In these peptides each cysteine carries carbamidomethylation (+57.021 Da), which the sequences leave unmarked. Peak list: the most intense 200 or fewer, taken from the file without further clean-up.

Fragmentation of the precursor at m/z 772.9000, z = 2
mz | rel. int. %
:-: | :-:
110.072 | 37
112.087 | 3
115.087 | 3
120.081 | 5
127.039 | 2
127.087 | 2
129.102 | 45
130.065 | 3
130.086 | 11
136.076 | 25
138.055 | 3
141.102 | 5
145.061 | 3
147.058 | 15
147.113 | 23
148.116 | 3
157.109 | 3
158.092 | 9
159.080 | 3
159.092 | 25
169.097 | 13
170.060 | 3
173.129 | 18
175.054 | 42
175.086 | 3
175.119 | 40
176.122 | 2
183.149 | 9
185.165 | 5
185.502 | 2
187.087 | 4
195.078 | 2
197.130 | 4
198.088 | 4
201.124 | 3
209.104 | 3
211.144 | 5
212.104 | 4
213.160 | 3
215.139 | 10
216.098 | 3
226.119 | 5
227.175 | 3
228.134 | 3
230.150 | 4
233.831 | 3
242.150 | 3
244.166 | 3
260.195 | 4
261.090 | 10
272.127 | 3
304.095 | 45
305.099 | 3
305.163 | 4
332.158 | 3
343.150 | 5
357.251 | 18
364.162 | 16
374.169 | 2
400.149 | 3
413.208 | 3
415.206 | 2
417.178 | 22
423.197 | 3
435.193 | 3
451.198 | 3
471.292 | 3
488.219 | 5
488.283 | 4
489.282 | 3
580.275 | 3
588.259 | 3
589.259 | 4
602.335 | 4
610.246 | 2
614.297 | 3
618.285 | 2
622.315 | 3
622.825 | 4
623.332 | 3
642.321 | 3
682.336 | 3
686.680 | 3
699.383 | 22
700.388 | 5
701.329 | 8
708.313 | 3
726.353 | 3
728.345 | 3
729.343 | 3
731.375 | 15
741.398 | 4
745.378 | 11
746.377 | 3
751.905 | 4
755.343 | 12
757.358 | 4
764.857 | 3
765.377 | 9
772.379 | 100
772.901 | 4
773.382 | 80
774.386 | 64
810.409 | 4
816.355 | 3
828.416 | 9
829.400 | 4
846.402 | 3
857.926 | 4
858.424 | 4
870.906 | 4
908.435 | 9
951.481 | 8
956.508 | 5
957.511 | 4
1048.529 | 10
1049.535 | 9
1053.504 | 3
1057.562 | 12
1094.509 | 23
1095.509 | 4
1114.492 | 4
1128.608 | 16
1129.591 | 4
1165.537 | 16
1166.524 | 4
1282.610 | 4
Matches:
* [+43.0058]-MEIATKEPMNPIK (confidence 0.90)
Monoisotopic mass: 1543.7738 Da
Precursor error: +7.5 ppm
Bond coverage: 12 of 12
Protein's organism: Homo sapiens
Measured neutral mass: 1543.785 Da
Residues the ladder does not order: none
Fragment matches:
- 129.102: y1-H2O
- 130.086: y1-NH3
- 147.058: a1
- 147.113: y1
- 148.116: y1 isotope
- 175.054: b1
- 260.195: y2
- 304.095: b2
- 305.099: b2 isotope
- 357.251: y3
- 417.178: b3
- 471.292: y4
- 488.219: b4
- 589.259: b5
- 602.335: y5
- 699.383: y6
- 700.388: y6 isotope
- 810.409: y7-H2O
- 828.416: y7
- 846.402: b7
- 956.508: y8
- 957.511: y8 isotope
- 1057.562: y9
- 1128.608: y10

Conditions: The biological source of the sample is Homo sapiens. Sample details: material: lung tissue; clinical group: lung squamous cell carcinoma tumor; method: label-free LC-MS/MS, Q Exactive, basic reversed-phase fractionation; fraction: bRPLC fraction 02. The proteins were cleaved with trypsin. The experiment used HCD for fragmentation.